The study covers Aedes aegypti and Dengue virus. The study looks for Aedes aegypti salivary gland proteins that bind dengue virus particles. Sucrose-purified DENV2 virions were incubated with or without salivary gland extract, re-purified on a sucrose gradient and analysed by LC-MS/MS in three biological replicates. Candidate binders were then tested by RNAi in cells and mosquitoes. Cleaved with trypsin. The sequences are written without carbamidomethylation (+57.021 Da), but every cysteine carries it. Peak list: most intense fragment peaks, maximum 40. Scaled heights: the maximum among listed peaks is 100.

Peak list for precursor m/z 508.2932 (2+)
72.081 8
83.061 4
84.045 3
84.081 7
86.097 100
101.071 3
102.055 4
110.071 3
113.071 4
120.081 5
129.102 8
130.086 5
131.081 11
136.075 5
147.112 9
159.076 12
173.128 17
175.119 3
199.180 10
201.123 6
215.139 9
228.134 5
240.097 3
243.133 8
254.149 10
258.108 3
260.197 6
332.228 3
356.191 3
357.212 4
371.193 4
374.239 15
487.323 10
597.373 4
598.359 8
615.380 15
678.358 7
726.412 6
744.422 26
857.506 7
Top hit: ASLEQINLK
Confidence in the match: firm
Other candidates: none found
Modified residues: none | Molecular formula: C44H78N12O15 | Calculated monoisotopic mass: 1014.5710 Da | Matched intensity: 86% | Bond coverage: 7 of 8 | From protein: Ribosomal protein L3 (110678949, Q1HR77) | Residues: 358-366 | Neutral mass: 1014.572 Da | Residues the ladder does not order: A1-S2
Fragment ions: 84.045 -> imm E-H2O, 84.081 -> imm K-NH3, 86.097 -> imm L/I, 101.071 -> imm Q, 102.055 -> imm E, 129.102 -> y1-H2O, 130.086 -> y1-NH3, 131.081 -> a2, 147.112 -> y1, 159.076 -> b2, 173.128 -> SL-CO internal, 201.123 -> SL internal, 215.139 -> LE-CO internal, 228.134 -> IN internal, 240.097 -> EQ-H2O internal, 243.133 -> LE internal, 254.149 -> b3-H2O, 258.108 -> EQ internal, 260.197 -> y2, 356.191 -> QIN internal, 357.212 -> y3-NH3, 371.193 -> LEQ internal, 374.239 -> y3, 487.323 -> y4, 598.359 -> y5-NH3, 615.380 -> y5, 726.412 -> y6-H2O, 744.422 -> y6, 857.506 -> y7